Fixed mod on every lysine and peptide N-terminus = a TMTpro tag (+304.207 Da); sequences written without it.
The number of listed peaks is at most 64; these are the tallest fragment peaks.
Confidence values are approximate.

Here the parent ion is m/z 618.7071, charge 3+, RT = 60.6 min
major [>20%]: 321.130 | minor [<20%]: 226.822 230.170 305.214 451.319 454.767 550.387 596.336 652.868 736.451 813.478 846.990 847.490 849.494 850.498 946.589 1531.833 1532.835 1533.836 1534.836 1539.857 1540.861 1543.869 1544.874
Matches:
  FGSVGRPIGEVK, strong
PTMs: only the fixed ones
Elemental formula: C72[13C]14H142N18[15N]4O22
Theoretical neutral mass: 1853.1020 Da
Precursor mass error: -1.4 ppm
Explained intensity: 7%
Bonds covered: 5 of 11
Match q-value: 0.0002
From protein: Long-chain fatty-acid-CoA ligase (Bd3149, Q6MIK6)
Protein positions: 390-401
Measured neutral mass: 1853.099 Da
Order taken from the database: F1-S3, V4-R6, P7-I8, G9-E10
Fragment assignments: [(451.319, "y1"), (550.387, "y2"), (736.451, "y4"), (946.589, "y6"), (596.336, "b3"), (454.767, "b6 2+"), (652.868, "b10 2+"), (305.214, "whole tag")]

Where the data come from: Sampled organism(s): Bdellovibrio bacteriovorus HD100. Conditions of this sample: strain: HD100 and K-12 MG1655; material: cell pellet; genotype: wild type; medium: Ca/HEPES buffer. Digestion was done with trypsin. Acquired on Orbitrap Fusion Lumos.